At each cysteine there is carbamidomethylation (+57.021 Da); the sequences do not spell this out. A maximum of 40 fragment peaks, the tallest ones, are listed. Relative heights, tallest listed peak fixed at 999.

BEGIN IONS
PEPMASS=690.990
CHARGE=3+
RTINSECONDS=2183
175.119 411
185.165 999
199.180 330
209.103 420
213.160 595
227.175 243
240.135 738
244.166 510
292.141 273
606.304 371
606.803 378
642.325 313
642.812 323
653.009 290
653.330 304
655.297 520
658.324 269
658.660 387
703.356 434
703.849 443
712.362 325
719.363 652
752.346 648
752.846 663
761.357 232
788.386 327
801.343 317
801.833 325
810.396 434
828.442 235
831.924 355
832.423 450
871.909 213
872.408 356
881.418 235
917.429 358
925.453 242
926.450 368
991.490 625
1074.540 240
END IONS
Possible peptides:
1. VLEKPPS[+79.9663]PKES[+79.9663]PHFYR	90%
Modified residues: phosphorylation on S7 and phosphorylation on S11
Chemical formula: C89H137N23O30P2
Bond coverage: 4 of 15
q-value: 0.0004
From protein: Junctophilin-1 (Jph1, Q9ET80)
Residues: 442-457
Order taken from the database: V1-L2, E3-K4, P5-S11, P12-Y15
Explained peaks:
- 185.165: a2
- 752.846: y12-H3PO4++ isotope
- 719.363: y5
- 752.346: y12-H3PO4++
- 213.160: b2
- 655.297: y10-H3PO4++
- 175.119: y1
- 658.660: precursor-H3PO4+++ isotope
- 917.429: y7-H3PO4
- 788.386: y6-H3PO4
- 801.343: y12++
- 658.324: precursor-H3PO4+++

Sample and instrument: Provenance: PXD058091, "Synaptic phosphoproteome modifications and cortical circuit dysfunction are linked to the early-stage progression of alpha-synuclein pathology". In terms of species, the sample is from Mus musculus. Experimental condition: strain: C57; material: sensorimotor cortex homogenate; treatment: monomeric alpha-synuclein (control); time: 3 months post-injection; extract: phosphopeptide enrichment (PolyMAC). Peptides were produced with trypsin as the protease. The instrument in this experiment was Orbitrap Fusion Lumos; ions were fragmented by HCD.